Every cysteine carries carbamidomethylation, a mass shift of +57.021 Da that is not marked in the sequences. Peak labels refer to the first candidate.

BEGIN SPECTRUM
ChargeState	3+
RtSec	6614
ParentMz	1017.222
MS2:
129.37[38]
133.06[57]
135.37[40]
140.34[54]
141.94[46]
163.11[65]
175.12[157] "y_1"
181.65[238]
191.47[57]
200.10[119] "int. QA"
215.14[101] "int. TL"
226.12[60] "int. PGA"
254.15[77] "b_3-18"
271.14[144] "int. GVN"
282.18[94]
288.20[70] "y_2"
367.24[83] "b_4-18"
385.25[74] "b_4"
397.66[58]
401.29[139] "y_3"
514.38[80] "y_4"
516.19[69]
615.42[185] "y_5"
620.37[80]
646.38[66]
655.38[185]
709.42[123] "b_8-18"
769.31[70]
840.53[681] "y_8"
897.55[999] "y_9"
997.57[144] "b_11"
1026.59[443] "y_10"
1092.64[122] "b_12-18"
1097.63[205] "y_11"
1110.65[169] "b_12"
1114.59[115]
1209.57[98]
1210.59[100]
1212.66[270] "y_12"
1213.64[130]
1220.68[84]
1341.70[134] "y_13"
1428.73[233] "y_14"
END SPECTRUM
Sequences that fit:
* IGTLLGTAGVNIQAAQLSEDAEGPGATILLR (0.99)
Modified residues: none
Elemental formula: C132H225N37O45
Bonds covered: 15 of 30
Protein's organism: Mycobacterium tuberculosis
Measured neutral mass: 3048.644 Da

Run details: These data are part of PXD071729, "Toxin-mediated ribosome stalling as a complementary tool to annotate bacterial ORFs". Taxonomy: Mycobacterium tuberculosis H37Rv. Peptides were generated by digestion with trypsin. MS instrument: Orbitrap Eclipse.